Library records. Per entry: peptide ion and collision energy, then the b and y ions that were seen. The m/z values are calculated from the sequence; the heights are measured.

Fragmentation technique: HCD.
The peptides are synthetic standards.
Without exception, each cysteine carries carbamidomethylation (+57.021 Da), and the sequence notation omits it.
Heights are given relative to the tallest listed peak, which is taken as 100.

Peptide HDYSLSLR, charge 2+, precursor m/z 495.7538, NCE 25
175.119:14.0 = y(1) / 253.093:100.0 = b(2) / 288.203:2.0 = y(2) / 375.235:5.0 = y(3) / 416.156:12.0 = b(3)
488.319:8.0 = y(4) / 503.188:4.0 = b(4) / 575.351:28.0 = y(5) / 616.273:3.0 = b(5) / 703.305:3.0 = b(6)
738.414:99.0 = y(6) / 816.389:2.0 = b(7) / 853.441:99.0 = y(7)

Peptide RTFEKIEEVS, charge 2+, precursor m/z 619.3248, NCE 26
517.269:40.0 = b(8)++ / 534.267:13.3 = b(4) / 566.803:100.0 = b(9)++ / 662.362:13.3 = b(5) / 775.446:20.0 = b(6)
904.489:13.3 = b(7) / 1033.531:13.3 = b(8)

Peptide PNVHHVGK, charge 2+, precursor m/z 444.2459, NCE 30
147.113:26.0 = y(1) / 204.134:67.0 = y(2) / 212.103:100.0 = b(2) / 289.164:4.0 = y(5)++ / 293.148:11.0 = b(5)++
303.203:33.0 = y(3) / 311.171:24.0 = b(3) / 338.698:4.0 = y(6)++ / 342.682:5.0 = b(6)++ / 371.193:5.0 = b(7)++
395.720:27.0 = y(7)++ / 440.262:56.0 = y(4) / 448.230:28.0 = b(4) / 577.320:57.0 = y(5) / 585.289:43.0 = b(5)
676.389:42.0 = y(6) / 684.358:24.0 = b(6) / 741.379:11.0 = b(7) / 790.432:64.0 = y(7)

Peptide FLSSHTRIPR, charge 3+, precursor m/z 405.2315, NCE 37
175.119:48.0 = y(1) / 261.160:3.0 = b(2) / 271.182:3.0 = y(4)++ / 272.172:18.0 = y(2) / 321.706:4.0 = y(5)++
385.256:10.0 = y(3) / 390.235:7.0 = y(6)++ / 433.751:11.0 = y(7)++ / 477.267:100.0 = y(8)++ / 533.809:43.0 = y(9)++
642.405:3.0 = y(5) / 673.330:5.0 = b(6)

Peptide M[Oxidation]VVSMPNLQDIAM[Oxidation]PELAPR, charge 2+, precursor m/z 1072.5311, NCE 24
175.119:4.0 = y(1) / 247.111:28.0 = b(2) / 272.172:29.0 = y(2) / 343.209:18.0 = y(3) / 346.180:63.0 = b(3)
433.212:21.0 = b(4) / 456.293:6.0 = y(4) / 564.252:20.0 = b(5) / 682.388:59.0 = y(6) / 775.348:2.0 = b(7)
790.909:33.0 = y(14)++ / 829.424:16.0 = y(7) / 856.429:11.0 = y(15)++ / 888.432:7.0 = b(8) / 899.945:4.0 = y(16)++
900.461:29.0 = y(8) / 949.479:9.0 = y(17)++ / 1013.545:8.0 = y(9) / 1016.490:6.0 = b(9) / 1128.572:17.0 = y(10)
1131.517:3.0 = b(10) / 1244.601:4.0 = b(11) / 1256.630:14.0 = y(11) / 1315.638:4.0 = b(12) / 1369.714:6.0 = y(12)
1462.674:13.0 = b(13) / 1483.757:5.0 = y(13) / 1580.810:100.0 = y(14) / 1711.851:6.0 = y(15) / 1798.883:16.0 = y(16)
1872.890:2.0 = b(17) / 1897.951:3.0 = y(17)

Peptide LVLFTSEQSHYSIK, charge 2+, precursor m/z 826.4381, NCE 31
147.113:20.3 = y(1) / 213.160:100.0 = b(2) / 260.197:5.1 = y(2) / 326.244:33.9 = b(3) / 347.229:11.9 = y(3)
473.312:3.4 = b(4) / 510.292:15.3 = y(4) / 539.762:8.5 = y(9)++ / 590.286:18.6 = y(10)++ / 647.351:13.6 = y(5)
663.820:20.3 = y(11)++ / 720.362:20.3 = y(12)++ / 734.383:16.9 = y(6) / 769.896:3.4 = y(13)++ / 862.442:13.6 = y(7)
991.484:13.6 = y(8) / 1078.516:42.4 = y(9) / 1179.564:54.2 = y(10) / 1326.632:35.6 = y(11) / 1439.717:23.7 = y(12)

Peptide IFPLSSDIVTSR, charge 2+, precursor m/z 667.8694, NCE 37
175.119:6.0 = y(1) / 261.160:9.0 = b(2) / 262.151:3.0 = y(2) / 358.213:2.0 = b(3) / 363.199:6.0 = y(3)
462.267:10.0 = y(4) / 537.793:12.0 = y(10)++ / 575.351:31.0 = y(5) / 611.327:1.0 = y(11)++ / 690.378:10.0 = y(6)
777.410:21.0 = y(7) / 864.442:100.0 = y(8) / 977.526:37.0 = y(9) / 1074.579:53.0 = y(10)

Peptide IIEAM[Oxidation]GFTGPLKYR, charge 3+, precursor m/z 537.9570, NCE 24
227.175:15.0 = b(2) / 338.182:1.0 = y(2) / 356.218:3.0 = b(3) / 519.790:4.0 = y(9)++ / 593.308:7.0 = y(10)++
628.826:19.0 = y(11)++ / 676.414:1.0 = y(5) / 693.348:100.0 = y(12)++ / 733.436:2.0 = y(6) / 749.890:21.0 = y(13)++
834.483:3.0 = y(7) / 1038.573:2.0 = y(9)

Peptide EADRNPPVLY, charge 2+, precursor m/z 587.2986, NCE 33
182.081:49.0 = y(1) / 295.165:39.0 = y(2) / 342.159:15.0 = b(6)++ / 390.685:21.0 = b(7)++ / 440.220:3.0 = b(8)++
472.215:7.0 = b(4) / 491.286:3.0 = y(4) / 496.762:2.0 = b(9)++ / 586.258:39.0 = b(5) / 588.339:8.0 = y(5)
683.311:7.0 = b(6) / 879.432:100.0 = b(8) / 973.510:4.0 = y(8) / 992.516:24.0 = b(9)

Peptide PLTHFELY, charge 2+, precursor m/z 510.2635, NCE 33
182.081:100.0 = y(1) / 211.144:8.0 = b(2) / 295.165:35.0 = y(2) / 298.663:27.0 = b(5)++ / 363.184:95.0 = b(6)++
419.727:14.0 = b(7)++ / 449.251:36.0 = b(4) / 596.319:16.0 = b(5) / 708.335:8.0 = y(5) / 725.362:79.0 = b(6)
838.446:19.0 = b(7)

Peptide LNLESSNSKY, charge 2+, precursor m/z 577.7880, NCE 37
182.081:11.0 = y(1) / 228.134:100.0 = b(2) / 310.176:23.0 = y(2) / 341.218:8.0 = b(3) / 397.208:14.0 = y(3)
511.251:9.0 = y(4) / 598.283:9.0 = y(5) / 685.315:32.0 = y(6) / 814.358:23.0 = y(7) / 927.442:17.0 = y(8)
1041.485:8.0 = y(9)

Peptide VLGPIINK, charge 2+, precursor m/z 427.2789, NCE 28
147.113:3.0 = y(1) / 213.160:21.0 = b(2) / 261.156:16.0 = y(2) / 270.181:4.0 = b(3) / 292.692:10.0 = y(5)++
321.203:3.0 = y(6)++ / 374.240:14.0 = y(3) / 377.745:2.0 = y(7)++ / 487.324:4.0 = y(4) / 584.377:12.0 = y(5)
641.398:100.0 = y(6) / 754.482:25.0 = y(7)

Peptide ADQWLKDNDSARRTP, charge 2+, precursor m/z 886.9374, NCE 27
315.130:5.0 = b(3) / 373.219:2.0 = y(3) / 458.733:2.0 = y(8)++ / 501.209:5.0 = b(4) / 516.247:2.0 = y(9)++
580.294:3.0 = y(10)++ / 614.293:5.0 = b(5) / 687.390:21.0 = y(6) / 729.876:4.0 = y(12)++ / 778.882:8.0 = b(13)++
793.905:100.0 = y(13)++ / 829.406:5.0 = b(14)++ / 857.415:27.0 = b(7) / 916.460:26.0 = y(8) / 1031.486:3.0 = y(9)
1086.485:15.0 = b(9)